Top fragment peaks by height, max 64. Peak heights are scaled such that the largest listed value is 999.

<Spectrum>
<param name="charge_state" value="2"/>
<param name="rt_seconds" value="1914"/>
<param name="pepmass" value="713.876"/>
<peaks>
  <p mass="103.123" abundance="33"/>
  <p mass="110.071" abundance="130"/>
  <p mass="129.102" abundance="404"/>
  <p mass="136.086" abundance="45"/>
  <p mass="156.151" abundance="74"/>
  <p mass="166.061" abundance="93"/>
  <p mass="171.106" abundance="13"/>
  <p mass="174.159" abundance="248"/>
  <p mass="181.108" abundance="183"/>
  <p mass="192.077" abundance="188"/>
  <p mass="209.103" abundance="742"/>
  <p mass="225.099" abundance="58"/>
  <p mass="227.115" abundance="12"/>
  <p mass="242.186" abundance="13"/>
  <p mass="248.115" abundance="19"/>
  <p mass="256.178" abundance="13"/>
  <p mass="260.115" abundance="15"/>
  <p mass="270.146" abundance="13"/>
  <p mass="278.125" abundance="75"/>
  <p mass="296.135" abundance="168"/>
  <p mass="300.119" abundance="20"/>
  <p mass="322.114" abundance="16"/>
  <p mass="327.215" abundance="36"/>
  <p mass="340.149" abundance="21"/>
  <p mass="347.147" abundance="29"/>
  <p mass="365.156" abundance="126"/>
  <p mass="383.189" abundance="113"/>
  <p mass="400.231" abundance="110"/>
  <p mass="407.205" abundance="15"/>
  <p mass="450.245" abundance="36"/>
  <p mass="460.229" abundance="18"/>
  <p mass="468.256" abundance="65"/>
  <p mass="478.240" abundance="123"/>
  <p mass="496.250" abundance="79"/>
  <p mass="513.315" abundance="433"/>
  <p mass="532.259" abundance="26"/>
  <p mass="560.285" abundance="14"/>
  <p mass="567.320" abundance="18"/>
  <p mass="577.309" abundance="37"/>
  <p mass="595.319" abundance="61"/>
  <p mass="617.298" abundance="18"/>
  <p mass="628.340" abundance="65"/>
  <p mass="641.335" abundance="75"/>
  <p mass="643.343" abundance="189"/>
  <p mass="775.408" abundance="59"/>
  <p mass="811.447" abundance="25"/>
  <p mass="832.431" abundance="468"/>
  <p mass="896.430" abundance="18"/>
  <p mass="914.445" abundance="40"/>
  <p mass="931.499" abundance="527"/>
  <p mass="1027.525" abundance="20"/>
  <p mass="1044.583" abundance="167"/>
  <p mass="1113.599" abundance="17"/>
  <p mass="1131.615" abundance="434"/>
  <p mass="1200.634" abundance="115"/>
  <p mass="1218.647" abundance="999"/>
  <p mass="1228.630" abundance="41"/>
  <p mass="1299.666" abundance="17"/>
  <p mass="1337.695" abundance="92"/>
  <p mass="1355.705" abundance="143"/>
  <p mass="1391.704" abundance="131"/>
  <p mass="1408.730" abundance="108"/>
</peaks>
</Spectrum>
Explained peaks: y(3) at 400.231, y(4) at 513.315, y(5) at 628.340, y(6) at 775.408, y(7) at 832.431, y(8) at 931.499, y(9) at 1044.583, y(10) at 1131.615, y(11) at 1218.647, y(12) at 1355.705, b(2) at 209.103, b(3) at 296.135, b(5) at 496.250, b(6) at 595.319, b(9) at 914.445, b(10) at 1027.525, y(10)-H2O at 1113.599, y(11)-H2O at 1200.634, y(12)-H2O at 1337.695, b(3)-H2O at 278.125, b(4)-H2O at 365.156, b(5)-H2O at 478.240, b(6)-H2O at 577.309, b(9)-H2O at 896.430, a(2) at 181.108, a(5) at 468.256, int. HS at 225.099, imm(H) at 110.071
Best match: AHSSIVGFDLPQR - confident
PTMs: none | Theoretical neutral mass: 1425.7365 Da | Share of listed intensity explained: 72% | Backbone bonds with an ion: 10 of 12 | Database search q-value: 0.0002 | Precursor neutral mass: 1425.737 Da

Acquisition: Digestion enzyme: trypsin.